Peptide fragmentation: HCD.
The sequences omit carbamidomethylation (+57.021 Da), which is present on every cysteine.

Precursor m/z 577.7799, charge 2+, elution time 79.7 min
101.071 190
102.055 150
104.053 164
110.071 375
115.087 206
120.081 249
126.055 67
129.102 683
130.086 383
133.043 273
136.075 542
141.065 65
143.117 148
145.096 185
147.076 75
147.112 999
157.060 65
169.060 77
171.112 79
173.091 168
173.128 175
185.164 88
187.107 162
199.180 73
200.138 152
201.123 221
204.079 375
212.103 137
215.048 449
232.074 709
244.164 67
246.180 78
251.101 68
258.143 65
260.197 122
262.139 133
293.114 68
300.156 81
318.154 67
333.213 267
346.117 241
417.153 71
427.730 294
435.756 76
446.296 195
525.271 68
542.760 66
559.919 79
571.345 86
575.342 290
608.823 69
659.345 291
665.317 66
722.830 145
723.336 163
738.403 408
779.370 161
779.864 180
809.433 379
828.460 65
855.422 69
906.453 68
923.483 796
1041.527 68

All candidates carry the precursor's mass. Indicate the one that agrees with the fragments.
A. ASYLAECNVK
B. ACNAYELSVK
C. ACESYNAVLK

Best fit: B

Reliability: 99%
Matched peaks:
y(1): 147.11
y(8): 923.48
b(2): 232.07
y(1)-H2O: 129.10
imm. Y: 136.08
y(6): 738.40
y(1)-NH3: 130.09
y(7): 809.43
a(2): 204.08
y(5): 575.34
imm. C(cam): 133.04
y(3): 333.21
b(3): 346.12
internal LS: 201.12
y(4): 446.30
internal LS-CO: 173.13
internal SV: 187.11
imm. E: 102.06
y(2): 246.18
b(4): 417.15
internal YE: 293.11
y(8)-NH3: 906.45